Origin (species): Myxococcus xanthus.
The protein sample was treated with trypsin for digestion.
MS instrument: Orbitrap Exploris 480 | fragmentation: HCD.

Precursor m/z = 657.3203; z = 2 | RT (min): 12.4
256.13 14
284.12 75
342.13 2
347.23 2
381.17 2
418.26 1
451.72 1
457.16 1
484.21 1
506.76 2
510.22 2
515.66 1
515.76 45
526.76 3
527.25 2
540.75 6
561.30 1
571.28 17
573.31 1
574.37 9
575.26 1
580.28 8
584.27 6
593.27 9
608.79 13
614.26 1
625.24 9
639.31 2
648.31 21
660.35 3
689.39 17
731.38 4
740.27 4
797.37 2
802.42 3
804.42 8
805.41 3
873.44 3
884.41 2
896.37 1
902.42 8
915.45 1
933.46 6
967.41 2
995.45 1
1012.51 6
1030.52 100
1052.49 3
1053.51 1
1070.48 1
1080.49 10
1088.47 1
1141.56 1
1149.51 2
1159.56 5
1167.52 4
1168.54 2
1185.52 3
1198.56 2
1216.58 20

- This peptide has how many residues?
  Residues: 12.

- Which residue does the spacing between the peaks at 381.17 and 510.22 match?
  It works out to 129.05, which fits glutamate (E) (residue mass 129.04).

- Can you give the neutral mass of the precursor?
  It comes to 1312.626 Da, via (m/z − 1.00728) × 2.

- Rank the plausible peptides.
  1. PGEPEDDRALSK (confident)

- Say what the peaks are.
  - 256.13: a3
- 284.12: b3
- 342.13: int PED
- 347.23: y3
- 381.17: b4
- 418.26: y4
- 457.16: int PEDD
- 484.21: b9++
- 506.76: y9-H2O++
- 510.22: b5
- 515.76: y9++
- 540.75: b10++
- 571.28: y10-H2O++
- 574.37: y5
- 575.26: b11-H2O++
- 580.28: y10++
- 584.27: b11++
- 608.79: y11++
- 625.24: b6
- 648.31: p-H2O++
- 689.39: y6
- 740.27: b7
- 804.42: y7
- 896.37: b8
- 915.45: y8-H2O
- 933.46: y8
- 967.41: b9
- 1012.51: y9-H2O
- 1030.52: y9
- 1052.49: a10
- 1080.49: b10
- 1141.56: y10-H2O
- 1149.51: b11-H2O
- 1159.56: y10
- 1167.52: b11
- 1216.58: y11

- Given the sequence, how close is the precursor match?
  Theoretical m/z 657.3202; mass error +0.1 ppm.